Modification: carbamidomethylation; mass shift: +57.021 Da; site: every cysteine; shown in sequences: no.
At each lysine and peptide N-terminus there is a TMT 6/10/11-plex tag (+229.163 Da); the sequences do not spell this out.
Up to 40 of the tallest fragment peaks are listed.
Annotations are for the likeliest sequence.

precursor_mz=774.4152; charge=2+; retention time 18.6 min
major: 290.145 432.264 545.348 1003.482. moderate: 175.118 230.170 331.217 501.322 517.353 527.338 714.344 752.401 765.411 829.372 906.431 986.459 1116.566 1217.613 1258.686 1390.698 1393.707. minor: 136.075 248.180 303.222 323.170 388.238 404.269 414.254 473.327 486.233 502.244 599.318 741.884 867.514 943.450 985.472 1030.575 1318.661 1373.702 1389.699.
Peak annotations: y1+ +R = 175.118 | y2+ +D = 290.145 | y7+ = 906.431 | y8+ +P = 1003.482 | y8++ = 502.244 | y9+ +I = 1116.566 | y10+ +T = 1217.613 | b1+ +T = 331.217 | b2+ +T = 432.264 | b3+ +I = 545.348 | b6+ +PPQ = 867.514 | b7+ +Y = 1030.575 | b9+ +LD = 1258.686 | b10+ +D = 1373.702 | y8-H2O+ = 985.472 | y8-NH3+ = 986.459 | b2-H2O+ = 414.254 | b3-H2O+ = 527.338 | a1+ = 303.222 | a2+ = 404.269 | a3+ = 517.353 | parent-H2O++ = 765.411 | internal-PPQ = 323.170 | internal-PPQY = 486.233 | internal-PPQYL = 599.318 | internal-PPQYLD = 714.344 | immonium Y = 136.075 | cleaved tag = 230.170
Best candidate: TTIPPQYLDDR, probability 99%
Modifications: only the fixed ones
Calculated monoisotopic mass: 1546.8194 Da

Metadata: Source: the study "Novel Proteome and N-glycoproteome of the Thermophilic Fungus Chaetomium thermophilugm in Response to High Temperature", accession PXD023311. The sample derives from Thermochaetoides thermophila. Experimental condition: strain: CGMCC 3.17990; material: mycelium; medium: CCM medium; time: 3 days growth; temperature: 30, 50 and 55 °C mixed in one TMT set; fraction: 14. Digestion: trypsin. Acquisition: HCD on Q Exactive Plus.